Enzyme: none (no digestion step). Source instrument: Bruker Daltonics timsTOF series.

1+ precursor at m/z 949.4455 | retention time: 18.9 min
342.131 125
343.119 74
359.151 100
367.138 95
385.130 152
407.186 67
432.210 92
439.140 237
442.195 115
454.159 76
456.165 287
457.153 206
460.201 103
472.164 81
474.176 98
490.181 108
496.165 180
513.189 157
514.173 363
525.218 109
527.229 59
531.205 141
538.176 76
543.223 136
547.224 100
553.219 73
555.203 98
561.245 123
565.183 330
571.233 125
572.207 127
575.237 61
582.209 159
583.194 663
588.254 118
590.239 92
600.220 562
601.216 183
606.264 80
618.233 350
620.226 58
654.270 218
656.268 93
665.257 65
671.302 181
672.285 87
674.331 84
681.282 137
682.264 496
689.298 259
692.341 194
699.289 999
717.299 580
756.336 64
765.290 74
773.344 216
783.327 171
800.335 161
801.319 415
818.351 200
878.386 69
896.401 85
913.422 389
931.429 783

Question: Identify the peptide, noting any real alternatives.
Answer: QETDGSVTL, probability 99%

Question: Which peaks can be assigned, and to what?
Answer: b3 at 359.151; b4-H2O at 456.165; b4-NH3 at 457.153; b4 at 474.176; b5-H2O at 513.189; b5-NH3 at 514.173; b5 at 531.205; a6 at 590.239; b6-H2O at 600.220; b6-NH3 at 601.216; b6 at 618.233; y7-H2O at 674.331; a7 at 689.298; y7 at 692.341; b7-H2O at 699.289; b7 at 717.299; b8-H2O at 800.335; b8-NH3 at 801.319; b8 at 818.351; precursor-H2O at 931.429

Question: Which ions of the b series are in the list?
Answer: b3, b4, b5, b6, b7 and b8.

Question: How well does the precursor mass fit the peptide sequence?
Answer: The theoretical value, m/z 949.4473, yields a relative error of -1.9 ppm.

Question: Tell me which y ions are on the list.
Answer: y7.